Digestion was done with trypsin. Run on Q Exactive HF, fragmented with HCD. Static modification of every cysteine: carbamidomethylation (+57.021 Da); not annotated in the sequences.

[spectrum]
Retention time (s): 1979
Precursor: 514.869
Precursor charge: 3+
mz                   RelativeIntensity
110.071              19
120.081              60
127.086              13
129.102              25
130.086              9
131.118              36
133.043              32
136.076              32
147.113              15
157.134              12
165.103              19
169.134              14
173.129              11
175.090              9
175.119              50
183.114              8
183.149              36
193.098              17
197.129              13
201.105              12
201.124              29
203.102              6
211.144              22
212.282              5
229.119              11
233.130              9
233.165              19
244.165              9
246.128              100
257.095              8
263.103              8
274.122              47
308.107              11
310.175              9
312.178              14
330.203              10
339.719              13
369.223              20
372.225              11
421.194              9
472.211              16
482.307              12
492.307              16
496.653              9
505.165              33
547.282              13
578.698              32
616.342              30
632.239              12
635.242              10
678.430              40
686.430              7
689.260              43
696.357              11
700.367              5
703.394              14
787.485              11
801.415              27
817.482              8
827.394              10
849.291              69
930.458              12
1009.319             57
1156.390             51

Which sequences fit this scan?
ICIFCCGCCHR, probability 99%

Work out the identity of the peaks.
246.128 a2+; 849.291 y6+; 120.081 imm F; 1009.319 y7+; 1156.390 y8+; 175.119 y1+; 274.122 b2+; 689.260 y5+; 505.165 y7++; 133.043 imm C(cam); 578.698 y8++; 110.071 imm H; 472.211 y3+; 312.178 y2+; 632.239 y4+; 308.107 y4-NH3++; 635.242 y9++; 496.653 y7-NH3++